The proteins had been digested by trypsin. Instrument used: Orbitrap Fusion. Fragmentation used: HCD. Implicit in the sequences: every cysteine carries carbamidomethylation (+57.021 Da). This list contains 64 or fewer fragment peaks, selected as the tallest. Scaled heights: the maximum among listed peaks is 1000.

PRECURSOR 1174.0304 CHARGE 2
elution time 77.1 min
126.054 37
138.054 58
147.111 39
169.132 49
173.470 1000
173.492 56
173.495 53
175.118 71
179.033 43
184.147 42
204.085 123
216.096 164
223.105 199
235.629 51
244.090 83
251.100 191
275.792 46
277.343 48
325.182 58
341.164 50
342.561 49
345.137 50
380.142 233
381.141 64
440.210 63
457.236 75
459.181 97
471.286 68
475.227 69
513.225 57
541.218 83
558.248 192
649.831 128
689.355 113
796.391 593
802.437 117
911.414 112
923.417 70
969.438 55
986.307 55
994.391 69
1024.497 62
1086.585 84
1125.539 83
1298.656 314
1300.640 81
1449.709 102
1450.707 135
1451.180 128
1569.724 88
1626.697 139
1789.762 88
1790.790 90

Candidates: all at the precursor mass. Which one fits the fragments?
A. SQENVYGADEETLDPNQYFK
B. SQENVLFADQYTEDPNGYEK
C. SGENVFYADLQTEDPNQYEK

Candidate A: SQENVYGADEETLDPNQYFK. Count the b and y ions that match: 13 for A, 6 for B and 1 for C.

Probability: 0.90
Peak assignments:
147.111 → y1+
457.236 → y3+
796.391 → y6+
911.414 → y7+
1024.497 → y8+
1125.539 → y9+
1569.724 → y13+
1626.697 → y14+
1789.762 → y15+
216.096 → b2+
345.137 → b3+
459.181 → b4+
558.248 → b5+
440.210 → y3-NH3+
541.218 → b5-NH3+
244.090 → int. GAD